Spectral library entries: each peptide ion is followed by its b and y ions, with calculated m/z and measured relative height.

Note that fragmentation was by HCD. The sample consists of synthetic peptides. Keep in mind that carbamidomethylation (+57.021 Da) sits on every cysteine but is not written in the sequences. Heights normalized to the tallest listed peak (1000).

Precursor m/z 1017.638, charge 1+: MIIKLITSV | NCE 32
[245.13, 520] b2
[358.22, 350] b3
[486.31, 220] b4
[599.39, 1000] b5
[660.43, 160] y6
[712.48, 420] b6
[813.53, 120] b7
[900.56, 70] b8

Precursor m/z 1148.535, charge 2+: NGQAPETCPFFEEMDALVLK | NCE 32
[147.11, 140] y1
[172.07, 100] b2
[260.20, 210] y2
[300.13, 1000] b3
[359.27, 130] y3
[371.17, 510] b4
[468.22, 20] b5
[472.35, 100] y4
[543.39, 190] y5
[658.41, 90] y6
[698.31, 40] b7
[719.87, 60] y12 2+
[789.45, 100] y7
[799.88, 50] y13 2+
[858.34, 80] b8
[918.50, 140] y8
[963.45, 260] y16 2+
[998.97, 70] y17 2+
[1047.54, 170] y9
[1194.61, 180] y10
[1249.53, 20] b11
[1438.73, 660] y12
[1598.76, 130] y13
[1699.81, 90] y14
[1828.85, 20] y15
[1925.90, 270] y16
[1996.94, 20] y17

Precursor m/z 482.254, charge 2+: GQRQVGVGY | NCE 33
[182.08, 710] y1
[186.09, 30] b2
[239.10, 1000] y2
[313.67, 30] b6 2+
[338.17, 30] y3
[342.19, 110] b3
[391.72, 10] b8 2+
[395.19, 20] y4
[470.25, 110] b4
[569.32, 230] b5
[626.34, 600] b6
[725.41, 830] b7
[778.42, 90] y7
[782.43, 400] b8

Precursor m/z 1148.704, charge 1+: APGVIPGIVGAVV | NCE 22
[325.19, 10] b4
[438.27, 110] b5
[535.32, 20] b6
[592.35, 20] b7
[705.43, 210] b8
[711.44, 1000] y8
[804.50, 280] b9
[824.52, 80] y9
[861.52, 50] b10
[932.56, 230] b11
[980.61, 40] y11
[1031.62, 460] b12
[1077.67, 20] y12

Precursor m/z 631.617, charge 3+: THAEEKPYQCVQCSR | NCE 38
[175.12, 110] y1
[239.11, 1000] b2
[262.15, 70] y2
[310.15, 220] b3
[422.18, 170] y3
[439.19, 100] b4
[550.24, 380] y4
[550.73, 10] y8 2+
[568.24, 130] b5
[599.26, 110] y9 2+
[649.31, 280] y5
[663.31, 90] y10 2+
[696.33, 20] b6
[727.83, 20] y11 2+
[809.34, 500] y6
[827.87, 60] y13 2+
[937.40, 300] y7
[1100.46, 170] y8
[1197.51, 780] y9
[1325.61, 30] y10

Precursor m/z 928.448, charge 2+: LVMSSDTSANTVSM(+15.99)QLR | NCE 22
[175.12, 200] y1
[213.16, 200] b2
[416.26, 100] y3
[650.33, 400] y5
[734.34, 100] b7
[749.40, 100] y6
[756.85, 200] y14 2+
[822.37, 1000] y15 2+
[850.45, 150] y7
[871.91, 150] y16 2+
[964.49, 350] y8
[1035.53, 250] y9
[1122.56, 250] y10
[1223.60, 200] y11
[1338.63, 150] y12
[1425.66, 150] y13
[1512.70, 250] y14
[1643.74, 100] y15

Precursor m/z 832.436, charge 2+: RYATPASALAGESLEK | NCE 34
[147.11, 866] y1
[276.16, 598] y2
[389.24, 293] y3
[409.71, 281] b8 2+
[466.25, 463] b9 2+
[476.27, 439] y4
[492.26, 329] b4
[501.77, 378] b10 2+
[530.28, 219] b11 2+
[605.31, 134] y5
[660.35, 207] b6
[662.34, 378] y6
[733.37, 256] y7
[747.38, 219] b7
[818.42, 1000] b8
[846.46, 85] y8
[931.50, 537] b9
[1002.54, 488] b10
[1059.56, 244] b11
[1172.62, 159] y12
[1188.60, 415] b12
[1275.63, 500] b13
[1388.72, 232] b14
[1517.76, 293] b15

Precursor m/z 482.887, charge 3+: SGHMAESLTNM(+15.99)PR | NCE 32
[175.12, 120] y1
[267.13, 40] y4 2+
[272.17, 370] y2
[282.12, 380] b3
[307.12, 40] b6 2+
[317.65, 80] y5 2+
[350.64, 60] b7 2+
[413.16, 270] b4
[419.21, 230] y3
[457.71, 40] b9 2+
[484.20, 280] b5
[533.25, 660] y4
[588.24, 10] b11 2+
[613.24, 290] b6
[634.30, 1000] y5
[700.27, 560] b7
[747.38, 80] y6
[813.36, 90] b8
[914.40, 10] b9

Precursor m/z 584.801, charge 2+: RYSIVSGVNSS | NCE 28
[106.05, 60] y1
[193.08, 420] y2
[307.12, 240] y3
[310.18, 30] b5 2+
[320.17, 10] b2
[382.21, 70] b7 2+
[407.20, 30] b3
[431.74, 110] b8 2+
[463.21, 30] y5
[488.76, 50] b9 2+
[520.29, 160] b4
[532.28, 550] b10 2+
[550.25, 110] y6
[619.36, 700] b5
[649.32, 30] y7
[706.39, 260] b6
[763.41, 580] b7
[862.48, 1000] b8
[976.52, 600] b9
[1063.55, 20] b10

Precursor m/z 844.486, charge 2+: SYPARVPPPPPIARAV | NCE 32
[189.12, 20] y2
[251.10, 40] b2
[345.22, 20] y3
[348.16, 20] b3
[410.76, 60] y8 2+
[416.26, 30] y4
[419.19, 10] b4
[434.74, 240] b8 2+
[459.28, 80] y9 2+
[483.26, 230] b9 2+
[507.81, 220] y10 2+
[531.79, 130] b10 2+
[575.29, 480] b5
[580.32, 40] b11 2+
[626.40, 20] y6
[635.39, 50] y12 2+
[636.86, 30] b12 2+
[672.38, 20] b13 2+
[674.36, 320] b6
[719.44, 140] y14 2+
[723.45, 50] y7
[750.43, 330] b14 2+
[771.41, 60] b7
[785.95, 80] b15 2+
[820.50, 110] y8
[868.47, 50] b8
[917.56, 150] y9
[965.52, 50] b9
[1014.61, 1000] y10
[1062.57, 20] b10
[1113.68, 190] y11
[1272.71, 30] b12
[1343.75, 20] b13

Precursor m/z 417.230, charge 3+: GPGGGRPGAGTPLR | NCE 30
[155.08, 60] b2
[175.12, 60] y1
[384.72, 30] y8 2+
[491.28, 20] y10 2+
[519.79, 110] y11 2+
[543.32, 10] y5
[548.30, 1000] y12 2+
[596.83, 10] y13 2+
[768.44, 40] y8

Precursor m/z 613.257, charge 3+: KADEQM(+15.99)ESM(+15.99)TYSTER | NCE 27
[175.12, 90] y1
[200.14, 30] b2
[286.64, 30] b5 2+
[304.16, 50] y2
[315.17, 70] b3
[328.16, 70] y5 2+
[360.16, 170] b6 2+
[378.68, 50] y6 2+
[405.21, 160] y3
[424.68, 150] b7 2+
[444.21, 70] b4
[452.20, 80] y7 2+
[468.19, 160] b8 2+
[492.24, 1000] y4
[495.71, 60] y8 2+
[541.71, 90] b9 2+
[560.23, 70] y9 2+
[572.27, 210] b5
[633.75, 40] y10 2+
[655.30, 760] y5
[697.78, 10] y11 2+
[717.28, 10] b12 2+
[719.30, 190] b6
[756.35, 790] y6
[848.35, 280] b7
[903.39, 240] y7
[935.38, 180] b8
[990.42, 130] y8
[1082.41, 80] b9
[1119.46, 50] y9
[1183.46, 70] b10

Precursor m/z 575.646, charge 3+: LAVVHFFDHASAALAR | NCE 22
[185.13, 268] b2
[284.20, 293] b3
[359.24, 24] y3
[383.27, 122] b4
[398.72, 171] y8 2+
[430.28, 49] y4
[456.24, 73] y9 2+
[501.31, 98] y5
[520.32, 24] b5
[529.77, 171] y10 2+
[533.78, 415] b9 2+
[569.30, 854] b10 2+
[588.35, 585] y6
[603.31, 366] y11 2+
[612.81, 171] b11 2+
[648.33, 98] b12 2+
[659.38, 342] y7
[667.39, 24] b6
[671.84, 1000] y12 2+
[721.37, 683] y13 2+
[770.90, 708] y14 2+
[796.44, 24] y8
[806.42, 244] y15 2+
[929.49, 98] b8

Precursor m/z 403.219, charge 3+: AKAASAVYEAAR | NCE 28
[175.12, 150] y1
[200.14, 40] b2
[246.16, 110] y2
[271.18, 30] b3
[305.15, 150] y5 2+
[317.19, 600] y3
[342.21, 30] b4
[429.25, 100] b5
[446.24, 820] y4
[500.28, 470] b6
[599.35, 300] b7
[609.30, 1000] y5
[708.37, 40] y6
[762.41, 30] b8